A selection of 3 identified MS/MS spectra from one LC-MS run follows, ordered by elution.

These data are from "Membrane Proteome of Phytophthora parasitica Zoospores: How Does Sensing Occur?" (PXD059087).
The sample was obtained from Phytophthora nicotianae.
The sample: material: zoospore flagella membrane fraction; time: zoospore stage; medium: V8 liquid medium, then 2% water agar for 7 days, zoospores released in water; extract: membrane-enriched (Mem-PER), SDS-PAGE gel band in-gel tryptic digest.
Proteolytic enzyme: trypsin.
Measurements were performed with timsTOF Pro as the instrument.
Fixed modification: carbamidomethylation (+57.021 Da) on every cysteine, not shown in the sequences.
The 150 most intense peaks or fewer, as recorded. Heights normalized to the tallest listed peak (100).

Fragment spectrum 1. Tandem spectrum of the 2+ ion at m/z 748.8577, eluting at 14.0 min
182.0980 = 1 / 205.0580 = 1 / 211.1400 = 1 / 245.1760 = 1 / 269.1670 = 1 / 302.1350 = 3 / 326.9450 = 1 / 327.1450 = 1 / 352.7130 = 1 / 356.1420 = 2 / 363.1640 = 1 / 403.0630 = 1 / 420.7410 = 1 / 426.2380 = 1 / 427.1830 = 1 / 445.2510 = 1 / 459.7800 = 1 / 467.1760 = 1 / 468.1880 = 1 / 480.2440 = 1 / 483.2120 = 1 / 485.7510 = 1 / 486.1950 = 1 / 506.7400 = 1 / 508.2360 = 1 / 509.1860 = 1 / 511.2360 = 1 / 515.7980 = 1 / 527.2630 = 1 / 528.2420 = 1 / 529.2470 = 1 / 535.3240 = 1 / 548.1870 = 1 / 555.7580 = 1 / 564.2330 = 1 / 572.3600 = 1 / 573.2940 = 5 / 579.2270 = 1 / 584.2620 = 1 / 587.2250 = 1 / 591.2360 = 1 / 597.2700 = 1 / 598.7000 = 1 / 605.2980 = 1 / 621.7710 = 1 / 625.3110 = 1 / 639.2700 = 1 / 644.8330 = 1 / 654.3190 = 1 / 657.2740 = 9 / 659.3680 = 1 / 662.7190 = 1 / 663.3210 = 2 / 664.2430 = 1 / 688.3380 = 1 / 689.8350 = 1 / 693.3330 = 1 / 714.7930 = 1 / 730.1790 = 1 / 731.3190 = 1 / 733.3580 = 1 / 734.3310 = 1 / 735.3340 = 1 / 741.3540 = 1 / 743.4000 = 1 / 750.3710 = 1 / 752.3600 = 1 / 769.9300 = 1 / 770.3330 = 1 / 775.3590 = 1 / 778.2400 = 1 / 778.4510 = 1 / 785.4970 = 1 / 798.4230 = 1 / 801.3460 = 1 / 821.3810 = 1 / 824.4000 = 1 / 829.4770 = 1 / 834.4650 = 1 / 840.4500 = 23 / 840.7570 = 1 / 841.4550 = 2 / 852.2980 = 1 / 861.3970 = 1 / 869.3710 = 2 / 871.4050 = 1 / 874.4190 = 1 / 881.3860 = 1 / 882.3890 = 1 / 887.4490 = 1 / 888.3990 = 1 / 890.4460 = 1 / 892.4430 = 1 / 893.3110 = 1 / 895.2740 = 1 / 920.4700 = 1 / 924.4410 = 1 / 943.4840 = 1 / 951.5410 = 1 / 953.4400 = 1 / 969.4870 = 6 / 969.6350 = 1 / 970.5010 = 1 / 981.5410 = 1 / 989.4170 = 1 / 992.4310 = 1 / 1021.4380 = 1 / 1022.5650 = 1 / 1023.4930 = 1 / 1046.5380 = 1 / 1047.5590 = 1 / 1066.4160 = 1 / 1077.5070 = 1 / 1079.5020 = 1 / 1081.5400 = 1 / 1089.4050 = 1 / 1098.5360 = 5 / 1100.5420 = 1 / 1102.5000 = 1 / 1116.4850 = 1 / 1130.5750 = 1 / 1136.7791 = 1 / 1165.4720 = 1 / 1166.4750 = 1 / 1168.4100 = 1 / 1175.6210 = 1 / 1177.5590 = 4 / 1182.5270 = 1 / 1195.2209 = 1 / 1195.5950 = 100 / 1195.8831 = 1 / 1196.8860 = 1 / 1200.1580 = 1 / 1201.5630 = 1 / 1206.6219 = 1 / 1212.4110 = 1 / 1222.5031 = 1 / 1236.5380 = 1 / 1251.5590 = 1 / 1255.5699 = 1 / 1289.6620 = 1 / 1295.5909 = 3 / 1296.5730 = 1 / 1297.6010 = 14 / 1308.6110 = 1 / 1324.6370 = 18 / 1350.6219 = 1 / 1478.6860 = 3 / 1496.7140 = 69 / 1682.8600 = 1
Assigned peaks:
573.2940,y5
743.4000,y7 +AV
840.4500,y8 +P
969.4870,y9 +E
1098.5360,y10 +E
1195.5950,y11 +P
1324.6370,y12 +E
302.1350,b3 +TAE
528.2420,b5 +PE
657.2740,b6 +E
924.4410,b9 +PAV
1182.5270,b11 +EE
1350.6219,b13 +AP
426.2380,y4-H2O
1177.5590,y11-H2O
654.3190,y12-NH3²⁺
689.8350,y13-NH3²⁺
639.2700,b6-H2O
1496.7140,prec
427.1830,int(AEPE)
841.4550,y8 isotope
Putative IDs: {"TAEPEEPAVEEAPK": 0.90}
Precursor neutral mass: 1495.701 Da | Order not fixed by the main ion series: T1-A2, A8-V9, A12-P13

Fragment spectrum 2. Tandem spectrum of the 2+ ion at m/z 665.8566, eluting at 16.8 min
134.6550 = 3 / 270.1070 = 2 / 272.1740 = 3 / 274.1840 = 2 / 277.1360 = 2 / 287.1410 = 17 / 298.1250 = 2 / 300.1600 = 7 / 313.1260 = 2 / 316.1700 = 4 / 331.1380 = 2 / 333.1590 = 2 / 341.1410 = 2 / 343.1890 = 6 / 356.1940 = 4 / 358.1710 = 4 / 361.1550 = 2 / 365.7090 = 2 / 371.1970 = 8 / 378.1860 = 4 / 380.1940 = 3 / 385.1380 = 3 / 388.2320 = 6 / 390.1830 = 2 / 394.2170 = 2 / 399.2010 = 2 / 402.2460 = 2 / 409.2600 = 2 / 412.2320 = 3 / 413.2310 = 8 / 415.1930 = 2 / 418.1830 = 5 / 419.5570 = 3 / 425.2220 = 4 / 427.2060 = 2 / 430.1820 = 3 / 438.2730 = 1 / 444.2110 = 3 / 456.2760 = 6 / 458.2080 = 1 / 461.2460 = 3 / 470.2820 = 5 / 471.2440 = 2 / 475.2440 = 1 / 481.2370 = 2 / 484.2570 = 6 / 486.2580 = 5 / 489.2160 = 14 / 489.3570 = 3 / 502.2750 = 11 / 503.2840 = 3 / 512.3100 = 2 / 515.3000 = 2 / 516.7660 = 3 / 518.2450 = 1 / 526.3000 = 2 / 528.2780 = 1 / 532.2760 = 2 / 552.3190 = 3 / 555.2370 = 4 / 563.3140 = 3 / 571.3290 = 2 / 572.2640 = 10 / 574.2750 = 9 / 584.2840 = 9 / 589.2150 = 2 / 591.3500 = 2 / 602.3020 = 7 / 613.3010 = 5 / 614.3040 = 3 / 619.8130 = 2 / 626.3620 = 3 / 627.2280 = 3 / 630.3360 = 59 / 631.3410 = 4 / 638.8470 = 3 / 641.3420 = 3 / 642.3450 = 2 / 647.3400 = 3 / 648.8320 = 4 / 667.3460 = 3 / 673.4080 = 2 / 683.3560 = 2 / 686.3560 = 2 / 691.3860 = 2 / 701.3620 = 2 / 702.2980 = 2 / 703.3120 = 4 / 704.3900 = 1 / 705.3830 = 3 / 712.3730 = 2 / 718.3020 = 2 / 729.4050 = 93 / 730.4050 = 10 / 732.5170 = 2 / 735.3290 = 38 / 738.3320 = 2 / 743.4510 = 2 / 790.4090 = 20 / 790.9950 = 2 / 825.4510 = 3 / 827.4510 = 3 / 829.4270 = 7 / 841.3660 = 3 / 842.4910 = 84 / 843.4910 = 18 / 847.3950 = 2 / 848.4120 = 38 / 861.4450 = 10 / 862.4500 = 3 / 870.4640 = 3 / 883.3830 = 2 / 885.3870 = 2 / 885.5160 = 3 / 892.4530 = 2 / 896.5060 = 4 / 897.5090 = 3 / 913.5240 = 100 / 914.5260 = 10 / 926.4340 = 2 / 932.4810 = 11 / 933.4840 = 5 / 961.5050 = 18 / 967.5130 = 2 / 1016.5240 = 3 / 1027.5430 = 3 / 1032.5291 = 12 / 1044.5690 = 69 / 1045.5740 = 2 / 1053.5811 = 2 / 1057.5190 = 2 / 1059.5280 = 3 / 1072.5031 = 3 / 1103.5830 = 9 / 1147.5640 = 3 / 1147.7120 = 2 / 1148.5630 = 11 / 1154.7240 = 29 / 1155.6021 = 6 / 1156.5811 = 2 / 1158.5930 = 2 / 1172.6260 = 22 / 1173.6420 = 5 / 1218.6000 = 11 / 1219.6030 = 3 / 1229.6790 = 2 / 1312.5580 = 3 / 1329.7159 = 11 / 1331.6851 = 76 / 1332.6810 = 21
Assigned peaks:
388.2320,y3 +NVR
502.2750,y4 +N
630.3360,y5 +Q
729.4050,y6 +V
842.4910,y7 +L
913.5240,y8 +A
1044.5690,y9 +M
1172.6260,y10 +Q
287.1410,b3 +SAQ
418.1830,b4 +M
489.2160,b5 +A
602.3020,b6 +L
701.3620,b7 +V
829.4270,b8 +Q
1057.5190,b10 +NN
1156.5811,b11 +V
613.3010,y5-NH3
712.3730,y6-NH3
413.2310,y7-NH3²⁺
896.5060,y8-NH3
1027.5430,y9-NH3
1155.6021,y10-NH3
270.1070,b3-NH3
584.2840,b6-H2O
683.3560,b7-H2O
926.4340,b9-NH3
390.1830,a4
316.1700,int(MAL)
614.3040,y5-NH3 isotope
631.3410,y5 isotope
730.4050,y6 isotope
843.4910,y7 isotope
897.5090,y8-NH3 isotope
914.5260,y8 isotope
1045.5740,y9 isotope
Putative IDs: {"SAQMALVQNNVR": 0.99}
Precursor neutral mass: 1329.699 Da | Order not fixed by the main ion series: S1-A2

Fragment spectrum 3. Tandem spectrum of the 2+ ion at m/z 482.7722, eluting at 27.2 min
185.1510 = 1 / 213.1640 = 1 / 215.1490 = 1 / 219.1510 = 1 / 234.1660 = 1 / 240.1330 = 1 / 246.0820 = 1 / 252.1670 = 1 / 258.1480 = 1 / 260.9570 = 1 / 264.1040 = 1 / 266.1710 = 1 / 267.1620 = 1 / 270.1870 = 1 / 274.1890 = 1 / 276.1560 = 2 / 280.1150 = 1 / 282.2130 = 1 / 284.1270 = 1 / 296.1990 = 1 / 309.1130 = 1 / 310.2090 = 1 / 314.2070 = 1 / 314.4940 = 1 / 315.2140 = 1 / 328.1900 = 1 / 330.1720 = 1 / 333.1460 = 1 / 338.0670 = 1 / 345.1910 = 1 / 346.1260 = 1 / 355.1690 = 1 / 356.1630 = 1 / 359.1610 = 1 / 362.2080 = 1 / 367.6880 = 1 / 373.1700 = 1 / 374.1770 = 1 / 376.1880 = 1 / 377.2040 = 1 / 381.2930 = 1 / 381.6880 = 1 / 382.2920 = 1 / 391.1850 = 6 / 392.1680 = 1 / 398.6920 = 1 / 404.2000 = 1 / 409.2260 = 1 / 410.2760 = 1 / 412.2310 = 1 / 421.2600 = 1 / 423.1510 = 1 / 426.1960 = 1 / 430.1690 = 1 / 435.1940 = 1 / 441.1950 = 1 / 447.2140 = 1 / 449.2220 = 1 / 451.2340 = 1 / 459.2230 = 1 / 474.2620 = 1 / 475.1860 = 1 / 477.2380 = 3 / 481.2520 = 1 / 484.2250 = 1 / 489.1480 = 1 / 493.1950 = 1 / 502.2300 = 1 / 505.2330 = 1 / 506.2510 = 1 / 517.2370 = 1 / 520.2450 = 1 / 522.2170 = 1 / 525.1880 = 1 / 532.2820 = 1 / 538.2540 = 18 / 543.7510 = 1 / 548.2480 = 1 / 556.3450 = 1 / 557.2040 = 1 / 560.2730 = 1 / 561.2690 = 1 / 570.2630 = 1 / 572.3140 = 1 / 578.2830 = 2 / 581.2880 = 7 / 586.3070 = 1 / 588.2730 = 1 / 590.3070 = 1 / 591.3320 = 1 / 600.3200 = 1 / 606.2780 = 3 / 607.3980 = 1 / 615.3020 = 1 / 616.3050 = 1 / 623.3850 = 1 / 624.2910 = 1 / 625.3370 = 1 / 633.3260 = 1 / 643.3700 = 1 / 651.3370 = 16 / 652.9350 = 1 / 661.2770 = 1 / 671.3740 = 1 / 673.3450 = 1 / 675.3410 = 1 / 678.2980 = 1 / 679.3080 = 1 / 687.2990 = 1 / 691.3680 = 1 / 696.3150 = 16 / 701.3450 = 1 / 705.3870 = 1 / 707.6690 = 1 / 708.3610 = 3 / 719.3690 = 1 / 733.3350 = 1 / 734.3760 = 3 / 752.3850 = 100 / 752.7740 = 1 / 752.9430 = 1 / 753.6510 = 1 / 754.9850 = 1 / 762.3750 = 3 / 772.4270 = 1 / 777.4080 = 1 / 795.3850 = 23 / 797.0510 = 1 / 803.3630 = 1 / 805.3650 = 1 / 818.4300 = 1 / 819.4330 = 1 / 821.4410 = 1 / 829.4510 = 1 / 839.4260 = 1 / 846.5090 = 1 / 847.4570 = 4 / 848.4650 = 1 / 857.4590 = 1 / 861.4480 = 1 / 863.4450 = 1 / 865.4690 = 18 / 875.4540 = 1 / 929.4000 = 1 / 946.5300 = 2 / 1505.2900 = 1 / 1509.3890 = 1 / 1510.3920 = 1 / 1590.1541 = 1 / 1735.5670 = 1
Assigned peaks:
276.1560,y2 +EK
391.1850,y3 +D
538.2540,y4 +F
651.3370,y5 +L
752.3850,y6 +T
865.4690,y7 +I
314.2070,b3 +VIT
818.4300,b7
258.1480,y2-H2O
373.1700,y3-H2O
520.2450,y4-H2O
633.3260,y5-H2O
734.3760,y6-H2O
367.6880,y6-H2O²⁺
847.4570,y7-H2O
296.1990,b3-H2O
671.3740,b6-H2O
474.2620,prec-NH3²⁺
362.2080,int(TLF)
376.1880,int(LFD)
477.2380,int(TLFD)
505.2330,int(LFDE)
374.1770,y3-H2O isotope
819.4330,b7 isotope
848.4650,y7-H2O isotope
Putative IDs: {"VITLFDEK": 0.99}
Precursor neutral mass: 963.530 Da | Order not fixed by the main ion series: none
Probable second peptide in the scan: GIVDCFVR (2+), giving y2 274.1890, y3 421.2600, y4 581.2880, y5 696.3150, y6 795.3850